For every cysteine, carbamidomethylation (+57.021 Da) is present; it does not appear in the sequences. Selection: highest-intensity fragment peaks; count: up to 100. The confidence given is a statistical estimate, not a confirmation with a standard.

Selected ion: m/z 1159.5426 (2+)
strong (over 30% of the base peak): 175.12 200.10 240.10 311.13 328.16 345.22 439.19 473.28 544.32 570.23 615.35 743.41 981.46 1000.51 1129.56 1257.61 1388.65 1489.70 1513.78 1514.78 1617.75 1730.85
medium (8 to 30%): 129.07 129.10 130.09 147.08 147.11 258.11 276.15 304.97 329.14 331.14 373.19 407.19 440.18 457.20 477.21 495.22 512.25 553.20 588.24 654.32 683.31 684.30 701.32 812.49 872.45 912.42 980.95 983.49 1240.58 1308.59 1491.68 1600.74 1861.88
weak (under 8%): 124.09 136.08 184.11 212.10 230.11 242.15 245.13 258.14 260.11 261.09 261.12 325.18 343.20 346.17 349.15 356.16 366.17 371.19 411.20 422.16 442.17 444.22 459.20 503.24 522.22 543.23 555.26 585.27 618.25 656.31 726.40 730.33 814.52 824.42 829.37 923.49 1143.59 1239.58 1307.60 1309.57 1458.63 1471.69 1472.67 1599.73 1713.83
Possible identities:
1. EQAQMLQTMQEQEQAAQGLR, probability 0.99
Theoretical neutral mass: 2317.0791 Da | Error: -3.6 ppm | Explained intensity: 66% | Protein match: Nuclear mitotic apparatus protein 1 (Numa1, E9Q7G0) | Protein positions: 525-544 | Taxon: Mus musculus | Precursor neutral mass: 2317.071 Da | Order not shown by the fragments: E1-Q2, G18-L19
Peak assignments:
y1+ 175.12
y3+ 345.22
y4+ 473.28
y5+ 544.32
y6+ 615.35
y7+ 743.41
y8+ 872.45
y9+ 1000.51
y10+ 1129.56
y11+ 1257.61
y12+ 1388.65
y13+ 1489.70
y14+ 1617.75
y15+ 1730.85
y16+ 1861.88
b2+ 258.11
b3+ 329.14
b4+ 457.20
b5+ 588.24
b6+ 701.32
y9-NH3+ 983.49
y11-NH3+ 1240.58
y13-H2O+ 1471.69
y13-NH3+ 1472.67
y15-NH3+ 1713.83
b2-H2O+ 240.10
b3-H2O+ 311.13
b4-H2O+ 439.19
b5-H2O+ 570.23
b6-H2O+ 683.31
b6-NH3+ 684.30
b8-H2O+ 912.42
a2+ 230.11
internal QA 200.10
internal LQ 242.15
internal ML 245.13
internal QM 260.11
internal LQT-H2O 325.18
internal QAQ 328.16
internal AQM 331.14
internal LQT 343.20
internal QML 373.19
internal AQML 444.22
internal QAQM 459.20

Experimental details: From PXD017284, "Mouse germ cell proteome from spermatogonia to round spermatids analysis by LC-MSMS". Sample source (organism): Mus musculus. Recorded for this sample: material: male germ cells; fraction: fraction 1. Peptides were generated by digestion with trypsin. Instrument used: Q Exactive HF. Fragmentation used: HCD.